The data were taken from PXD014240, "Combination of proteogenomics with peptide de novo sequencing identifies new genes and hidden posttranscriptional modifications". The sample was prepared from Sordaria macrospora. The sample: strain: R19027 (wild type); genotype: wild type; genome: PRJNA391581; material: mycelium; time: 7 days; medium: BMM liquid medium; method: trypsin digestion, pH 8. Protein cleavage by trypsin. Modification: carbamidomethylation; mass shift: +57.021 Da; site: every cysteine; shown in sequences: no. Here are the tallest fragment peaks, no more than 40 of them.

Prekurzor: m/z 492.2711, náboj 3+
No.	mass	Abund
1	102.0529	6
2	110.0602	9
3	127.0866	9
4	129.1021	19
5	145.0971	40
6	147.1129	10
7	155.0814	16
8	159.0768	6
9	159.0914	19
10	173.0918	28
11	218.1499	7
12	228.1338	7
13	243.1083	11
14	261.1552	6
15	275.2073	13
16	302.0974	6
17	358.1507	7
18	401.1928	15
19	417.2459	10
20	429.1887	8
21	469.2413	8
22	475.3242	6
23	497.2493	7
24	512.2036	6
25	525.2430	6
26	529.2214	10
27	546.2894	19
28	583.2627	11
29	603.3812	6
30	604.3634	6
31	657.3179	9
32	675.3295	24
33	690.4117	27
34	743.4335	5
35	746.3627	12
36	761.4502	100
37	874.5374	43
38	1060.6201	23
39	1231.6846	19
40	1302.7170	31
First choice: ATAGNWIASQTVKK 0.99
Modifications: none | Chemical formula: C65H107N19O20 | Theoretical neutral mass: 1473.7940 Da | Precursor mass error: -1.7 ppm | Matched intensity: 71% | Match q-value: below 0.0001 | Protein match: Proteasome subunit beta (SMACR_02780, A0A8S8ZVE2) | Taxon: Sordaria macrospora | Measured neutral mass: 1473.791 Da
Fragment matches: 129.1021 [y1-H2O]; 145.0971 [a2]; 147.1129 [y1]; 155.0814 [b2-H2O]; 159.0768 [internal AS]; 159.0914 [immonium W]; 173.0918 [b2]; 243.1083 [internal AGN]; 275.2073 [y2]; 358.1507 [internal GNW]; 429.1887 [internal AGNW]; 475.3242 [y4]; 583.2627 [b6-H2O]; 603.3812 [y5]; 690.4117 [y6]; 743.4335 [y7-H2O]; 761.4502 [y7]; 874.5374 [y8]; 1060.6201 [y9]; 1231.6846 [y11]; 1302.7170 [y12]
Probably mixed in: INDEGLSAEEAQAK (3+, m/z 492.24): 218.1499 [y2]; 228.1338 [b2]; 417.2459 [y4]; 529.2214 [b5]; 546.2894 [y5]; 675.3295 [y6]